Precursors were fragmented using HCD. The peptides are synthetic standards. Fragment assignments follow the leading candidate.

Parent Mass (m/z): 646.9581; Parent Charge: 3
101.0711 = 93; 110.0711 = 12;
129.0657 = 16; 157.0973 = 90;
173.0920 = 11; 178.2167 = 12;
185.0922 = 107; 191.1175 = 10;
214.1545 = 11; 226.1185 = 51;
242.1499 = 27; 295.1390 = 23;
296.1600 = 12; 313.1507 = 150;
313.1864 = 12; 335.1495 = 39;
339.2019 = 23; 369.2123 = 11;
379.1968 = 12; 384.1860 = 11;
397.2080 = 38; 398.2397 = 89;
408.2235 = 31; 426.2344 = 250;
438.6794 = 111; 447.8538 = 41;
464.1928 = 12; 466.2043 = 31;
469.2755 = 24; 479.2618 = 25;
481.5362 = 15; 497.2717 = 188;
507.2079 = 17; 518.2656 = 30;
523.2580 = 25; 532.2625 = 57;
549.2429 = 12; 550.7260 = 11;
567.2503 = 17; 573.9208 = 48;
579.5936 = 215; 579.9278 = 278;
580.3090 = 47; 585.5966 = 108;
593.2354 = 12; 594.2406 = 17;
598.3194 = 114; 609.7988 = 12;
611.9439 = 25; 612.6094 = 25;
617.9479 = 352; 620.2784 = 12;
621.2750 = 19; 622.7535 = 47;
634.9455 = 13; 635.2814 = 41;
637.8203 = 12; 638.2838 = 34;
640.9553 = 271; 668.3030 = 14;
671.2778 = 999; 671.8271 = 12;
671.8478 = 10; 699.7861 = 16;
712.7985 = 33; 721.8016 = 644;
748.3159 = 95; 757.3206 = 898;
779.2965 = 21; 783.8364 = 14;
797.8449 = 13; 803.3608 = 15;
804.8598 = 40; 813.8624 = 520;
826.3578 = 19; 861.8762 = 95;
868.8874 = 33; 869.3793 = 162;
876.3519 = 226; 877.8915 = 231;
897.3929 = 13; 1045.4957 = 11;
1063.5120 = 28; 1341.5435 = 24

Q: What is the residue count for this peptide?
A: 18 residues long.

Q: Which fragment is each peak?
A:
* 671.28 = y12²⁺
* 757.32 = y14²⁺
* 721.80 = y13²⁺
* 813.86 = y15²⁺
* 617.95 = y17³⁺
* 640.96 = precursor-H2O³⁺
* 426.23 = b4
* 877.89 = y16²⁺
* 876.35 = y7
* 497.27 = b5
* 869.38 = y16-NH3²⁺
* 313.15 = b3
* 598.32 = b6
* 438.68 = y7²⁺
* 585.60 = y16³⁺
* 185.09 = b2
* 748.32 = y14-H2O²⁺
* 101.07 = imm(Q)
* 157.10 = a2
* 398.24 = a4
* 532.26 = b11²⁺
* 226.12 = internal PQ
* 622.75 = y11²⁺
* 580.31 = b6-H2O
* 804.86 = y15-H2O²⁺
* 335.15 = y2
* 868.89 = y16-H2O²⁺
* 712.80 = y13-H2O²⁺
* 408.22 = b4-H2O
* 466.20 = internal PGSSH
* 1063.51 = b11
* 242.15 = internal QL
* 479.26 = b5-H2O
* 523.26 = b11-H2O²⁺
* 1341.54 = y12
* 469.28 = a5
* 339.20 = internal PQL
* 295.14 = b3-H2O
* 779.30 = y6
* 507.21 = y8²⁺
* 594.24 = y10²⁺
* 313.19 = internal QLA
* 464.19 = y3
* 593.24 = y4
* 110.07 = imm(H)
* 173.09 = internal AT
* 214.15 = internal QL-CO
* 550.73 = y9²⁺

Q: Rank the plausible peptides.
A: SPQLATPGSSHPGEEEC(+57.02)R
Match confidence: firm